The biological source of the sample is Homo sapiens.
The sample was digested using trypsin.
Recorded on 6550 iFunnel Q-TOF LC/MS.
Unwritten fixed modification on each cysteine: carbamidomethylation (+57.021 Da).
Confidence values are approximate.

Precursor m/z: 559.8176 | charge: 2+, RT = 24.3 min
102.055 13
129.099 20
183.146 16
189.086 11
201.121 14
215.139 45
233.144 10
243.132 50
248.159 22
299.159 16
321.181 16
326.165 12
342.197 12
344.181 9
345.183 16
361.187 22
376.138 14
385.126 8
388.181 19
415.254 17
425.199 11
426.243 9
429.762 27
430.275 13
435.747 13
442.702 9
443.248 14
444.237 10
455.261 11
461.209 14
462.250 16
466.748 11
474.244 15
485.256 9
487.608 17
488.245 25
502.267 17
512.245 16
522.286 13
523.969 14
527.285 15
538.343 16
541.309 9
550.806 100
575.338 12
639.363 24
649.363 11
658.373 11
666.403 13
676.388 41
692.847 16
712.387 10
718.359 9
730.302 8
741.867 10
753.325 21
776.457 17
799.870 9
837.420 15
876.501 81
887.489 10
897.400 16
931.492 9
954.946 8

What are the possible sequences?
LETVTLDVTK
Assignment confidence: 99%

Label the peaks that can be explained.
imm E 102.055
a2 215.139
b2 243.132
y2 248.159
b3-H2O 326.165
b3 344.181
a4 415.254
b4 443.248
y4 462.250
prec-H2O++ 550.806
y5 575.338
b6-H2O 639.363
y6-H2O 658.373
y6 676.388
y8 876.501

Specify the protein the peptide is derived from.
17-beta-hydroxysteroid dehydrogenase type 6 (HSD17B6, O14756), residues 77 to 86; number of other genes with the same peptide: 1.

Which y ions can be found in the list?
y2, y4, y5, y6 and y8.